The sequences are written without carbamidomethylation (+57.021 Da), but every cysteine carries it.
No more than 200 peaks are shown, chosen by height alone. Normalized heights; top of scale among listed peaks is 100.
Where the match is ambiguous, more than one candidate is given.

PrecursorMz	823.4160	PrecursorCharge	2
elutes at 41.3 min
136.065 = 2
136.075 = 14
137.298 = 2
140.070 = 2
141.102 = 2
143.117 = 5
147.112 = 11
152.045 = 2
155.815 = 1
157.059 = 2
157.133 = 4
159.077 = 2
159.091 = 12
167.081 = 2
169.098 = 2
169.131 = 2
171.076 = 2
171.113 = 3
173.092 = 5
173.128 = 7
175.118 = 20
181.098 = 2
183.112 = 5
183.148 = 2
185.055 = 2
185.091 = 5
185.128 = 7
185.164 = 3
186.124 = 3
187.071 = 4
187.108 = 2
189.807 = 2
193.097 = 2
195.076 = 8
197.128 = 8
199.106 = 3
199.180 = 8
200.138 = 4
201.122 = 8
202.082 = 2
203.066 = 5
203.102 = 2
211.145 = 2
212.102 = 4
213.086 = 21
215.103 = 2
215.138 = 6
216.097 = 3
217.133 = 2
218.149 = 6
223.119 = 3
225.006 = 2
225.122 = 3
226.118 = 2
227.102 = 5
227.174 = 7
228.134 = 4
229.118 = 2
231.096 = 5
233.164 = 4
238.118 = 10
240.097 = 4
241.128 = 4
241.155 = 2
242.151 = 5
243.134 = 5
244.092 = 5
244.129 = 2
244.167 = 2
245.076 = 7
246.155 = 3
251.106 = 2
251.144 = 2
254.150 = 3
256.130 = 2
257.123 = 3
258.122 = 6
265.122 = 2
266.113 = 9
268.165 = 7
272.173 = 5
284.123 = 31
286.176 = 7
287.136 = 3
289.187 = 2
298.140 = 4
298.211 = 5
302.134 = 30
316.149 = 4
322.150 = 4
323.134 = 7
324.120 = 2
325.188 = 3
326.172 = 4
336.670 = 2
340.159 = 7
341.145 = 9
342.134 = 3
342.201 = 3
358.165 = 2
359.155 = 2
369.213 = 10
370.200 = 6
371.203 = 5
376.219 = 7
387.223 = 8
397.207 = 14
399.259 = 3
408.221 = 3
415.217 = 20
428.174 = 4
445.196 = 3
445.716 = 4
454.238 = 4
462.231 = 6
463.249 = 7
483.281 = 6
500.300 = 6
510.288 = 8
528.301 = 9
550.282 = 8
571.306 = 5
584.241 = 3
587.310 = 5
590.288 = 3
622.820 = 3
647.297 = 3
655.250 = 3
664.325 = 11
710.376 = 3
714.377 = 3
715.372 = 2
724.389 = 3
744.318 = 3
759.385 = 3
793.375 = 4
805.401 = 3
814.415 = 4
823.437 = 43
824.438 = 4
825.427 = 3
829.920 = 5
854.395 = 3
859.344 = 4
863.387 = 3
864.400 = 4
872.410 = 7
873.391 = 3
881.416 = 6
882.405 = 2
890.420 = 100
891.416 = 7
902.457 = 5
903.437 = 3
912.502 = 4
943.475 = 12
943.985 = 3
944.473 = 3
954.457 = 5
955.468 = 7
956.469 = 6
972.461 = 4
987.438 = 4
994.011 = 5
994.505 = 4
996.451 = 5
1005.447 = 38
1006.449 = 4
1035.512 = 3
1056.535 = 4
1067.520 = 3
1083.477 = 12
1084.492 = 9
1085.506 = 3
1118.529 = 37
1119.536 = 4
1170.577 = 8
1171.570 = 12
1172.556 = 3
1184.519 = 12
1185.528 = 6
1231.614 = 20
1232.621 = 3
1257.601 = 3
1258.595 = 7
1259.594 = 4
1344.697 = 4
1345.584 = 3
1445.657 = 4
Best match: unidentified

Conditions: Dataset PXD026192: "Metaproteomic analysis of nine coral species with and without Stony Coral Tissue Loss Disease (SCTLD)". Coral skeleton with tissue was lysed in 5% SDS by brushing and tip sonication, then reduced (DTT), alkylated (CAA) and trypsin-digested on micro S-traps; label-free bottom-up LC-MS/MS on an Orbitrap Fusion Lumos. Recorded for this sample: organism: Meandrina meandrites; material: coral nubbin (tissue with skeleton). Proteins were digested with trypsin. The instrument used was Orbitrap Fusion Lumos.